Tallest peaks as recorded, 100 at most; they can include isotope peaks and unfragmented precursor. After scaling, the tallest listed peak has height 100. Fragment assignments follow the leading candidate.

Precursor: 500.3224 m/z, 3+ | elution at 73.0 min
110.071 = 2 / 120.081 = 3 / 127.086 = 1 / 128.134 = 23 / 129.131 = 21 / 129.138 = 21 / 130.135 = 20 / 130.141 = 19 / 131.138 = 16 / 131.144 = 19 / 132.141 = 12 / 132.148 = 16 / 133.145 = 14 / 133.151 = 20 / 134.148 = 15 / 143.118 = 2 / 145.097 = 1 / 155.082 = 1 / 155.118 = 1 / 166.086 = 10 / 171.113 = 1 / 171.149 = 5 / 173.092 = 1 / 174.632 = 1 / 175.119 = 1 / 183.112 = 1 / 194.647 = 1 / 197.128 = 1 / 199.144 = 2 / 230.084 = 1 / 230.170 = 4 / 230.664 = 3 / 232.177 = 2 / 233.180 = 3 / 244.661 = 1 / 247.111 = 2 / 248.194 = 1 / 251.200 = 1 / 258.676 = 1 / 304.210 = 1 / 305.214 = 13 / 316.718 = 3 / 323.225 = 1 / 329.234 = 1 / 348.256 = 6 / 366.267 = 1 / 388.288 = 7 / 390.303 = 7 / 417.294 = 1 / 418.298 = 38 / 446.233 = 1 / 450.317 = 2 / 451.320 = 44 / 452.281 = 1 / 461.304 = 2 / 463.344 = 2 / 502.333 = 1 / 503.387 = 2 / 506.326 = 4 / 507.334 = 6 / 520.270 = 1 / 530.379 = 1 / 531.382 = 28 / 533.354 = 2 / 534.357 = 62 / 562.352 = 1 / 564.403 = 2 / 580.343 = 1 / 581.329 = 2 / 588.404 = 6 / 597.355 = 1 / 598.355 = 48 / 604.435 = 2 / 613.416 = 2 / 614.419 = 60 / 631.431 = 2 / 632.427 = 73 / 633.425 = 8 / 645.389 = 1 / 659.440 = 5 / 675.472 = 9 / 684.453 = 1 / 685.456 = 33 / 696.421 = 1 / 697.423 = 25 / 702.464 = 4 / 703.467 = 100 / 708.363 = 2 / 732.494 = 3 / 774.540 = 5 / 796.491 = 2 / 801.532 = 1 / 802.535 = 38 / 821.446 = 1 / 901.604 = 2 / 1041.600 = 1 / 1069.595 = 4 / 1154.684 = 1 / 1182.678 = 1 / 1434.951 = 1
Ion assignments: 451.32 y1; 598.36 y2; 697.42 y3; 796.49 y4; 418.30 b1; 531.38 b2; 632.43 b3; 703.47 b4; 802.54 b5; 901.60 b6; 534.36 y2-CH4SO; 580.34 y2-H2O; 581.33 y2-NH3; 633.43 y3-CH4SO; 732.49 y4-CH4SO; 614.42 b3-H2O; 685.46 b4-H2O; 390.30 a1; 503.39 a2; 604.44 a3; 675.47 a4; 774.54 a5; 143.12 AV-CO internal; 145.10 TA-CO internal; 155.08 TA-H2O internal; 171.11 AV internal; 171.15 VV-CO internal; 173.09 TA internal; 199.14 VV internal; 247.11 VM[Oxidation] internal; 305.21 tag ion; 128.13 tag reporter; 129.13 tag reporter; 129.14 tag reporter; 130.14 tag reporter; 130.14 tag reporter; 131.14 tag reporter; 131.14 tag reporter; 132.14 tag reporter; 132.15 tag reporter; 133.15 tag reporter; 133.15 tag reporter; 134.15 tag reporter
Likeliest peptide: [TMTpro]-LITAVVM[Oxidation]K[TMTpro] (confidence 0.99)
PTMs: a TMTpro tag on the N-terminus, oxidation on M7 and a TMTpro tag on K8
Chemical formula: C56[13C]14H125N11[15N]4O17S
Theoretical neutral mass: 1497.9450 Da
Precursor error: +0.3 ppm
Matched intensity: 88%
Cleavages seen: 7 of 7
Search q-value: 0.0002
Measured neutral mass: 1497.945 Da

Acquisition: Origin (species): Rattus norvegicus. Conditions of this sample: material: hippocampus; time: aged (70 weeks old at start); tmt mix: ethanol gavage and water gavage rats; fraction: 23. Cleaved with trypsin. Which instrument? Q Exactive HF.